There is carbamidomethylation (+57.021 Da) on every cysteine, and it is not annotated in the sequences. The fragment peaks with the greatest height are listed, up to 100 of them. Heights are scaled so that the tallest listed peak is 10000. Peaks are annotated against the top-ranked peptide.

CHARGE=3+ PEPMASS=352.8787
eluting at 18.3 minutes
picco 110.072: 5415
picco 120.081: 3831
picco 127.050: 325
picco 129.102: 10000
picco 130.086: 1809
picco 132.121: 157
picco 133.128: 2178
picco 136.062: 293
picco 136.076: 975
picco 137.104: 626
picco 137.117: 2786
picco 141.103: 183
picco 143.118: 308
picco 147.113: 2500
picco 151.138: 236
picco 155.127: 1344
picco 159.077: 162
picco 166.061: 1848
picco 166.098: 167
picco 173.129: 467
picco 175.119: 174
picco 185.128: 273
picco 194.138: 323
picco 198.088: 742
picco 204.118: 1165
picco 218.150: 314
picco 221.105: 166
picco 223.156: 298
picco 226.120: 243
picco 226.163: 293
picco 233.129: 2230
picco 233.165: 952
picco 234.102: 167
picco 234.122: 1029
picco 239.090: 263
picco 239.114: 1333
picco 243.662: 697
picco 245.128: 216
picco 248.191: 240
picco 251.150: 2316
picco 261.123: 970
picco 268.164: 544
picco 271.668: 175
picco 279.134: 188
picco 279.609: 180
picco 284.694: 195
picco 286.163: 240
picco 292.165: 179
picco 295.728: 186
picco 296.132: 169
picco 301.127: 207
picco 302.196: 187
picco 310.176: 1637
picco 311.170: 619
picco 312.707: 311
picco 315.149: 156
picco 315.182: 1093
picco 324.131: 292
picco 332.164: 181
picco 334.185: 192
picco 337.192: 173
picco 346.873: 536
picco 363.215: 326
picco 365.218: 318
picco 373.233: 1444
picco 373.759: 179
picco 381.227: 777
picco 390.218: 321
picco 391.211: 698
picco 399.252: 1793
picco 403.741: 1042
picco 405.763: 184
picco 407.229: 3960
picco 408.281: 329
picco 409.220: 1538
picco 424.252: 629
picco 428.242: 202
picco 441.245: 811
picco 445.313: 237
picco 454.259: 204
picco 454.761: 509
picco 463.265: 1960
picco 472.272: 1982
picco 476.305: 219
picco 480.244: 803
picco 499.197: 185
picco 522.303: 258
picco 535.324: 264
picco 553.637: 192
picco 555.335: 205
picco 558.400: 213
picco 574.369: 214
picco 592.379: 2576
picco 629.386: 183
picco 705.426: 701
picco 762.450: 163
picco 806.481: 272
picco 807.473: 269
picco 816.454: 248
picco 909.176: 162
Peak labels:
| m/z | ion |
|---|---|
| 110.07 | imm H |
| 129.10 | y1-H2O |
| 130.09 | y1-NH3 |
| 136.08 | imm Y |
| 147.11 | y1 |
| 204.12 | y3^2+ |
| 223.16 | a2 |
| 251.15 | b2 |
| 268.16 | y4^2+ |
| 292.17 | y2-H2O |
| 310.18 | y2 |
| 315.18 | y8^3+ |
| 334.19 | b3-H2O |
| 346.87 | precursor-H2O^3+ |
| 381.23 | a4 |
| 391.21 | b4-H2O |
| 403.74 | y7^2+ |
| 407.23 | y3 |
| 409.22 | b4 |
| 463.27 | y8-H2O^2+ |
| 472.27 | y8^2+ |
| 522.30 | b5 |
| 535.32 | y4 |
| 705.43 | y6 |
| 806.48 | y7 |
Peptide candidates: {"IHTGIKPYK": "moderate, 80%", "LHTGIKPYK": "very weak, 15%"}
Precursor neutral mass: 1055.614 Da

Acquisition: In terms of species, the sample is from Homo sapiens. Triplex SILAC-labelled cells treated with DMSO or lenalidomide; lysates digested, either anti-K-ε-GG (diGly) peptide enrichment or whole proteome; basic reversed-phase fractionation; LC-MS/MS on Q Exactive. Sample conditions: extract: whole proteome; method: triplex SILAC (light/medium/heavy), basic reversed-phase fractionation, Q Exactive; silac mix: light DMSO, medium lenalidomide 1 uM, heavy lenalidomide 10 uM; fraction: 03. Digestion enzyme: trypsin. Fragmentation | HCD.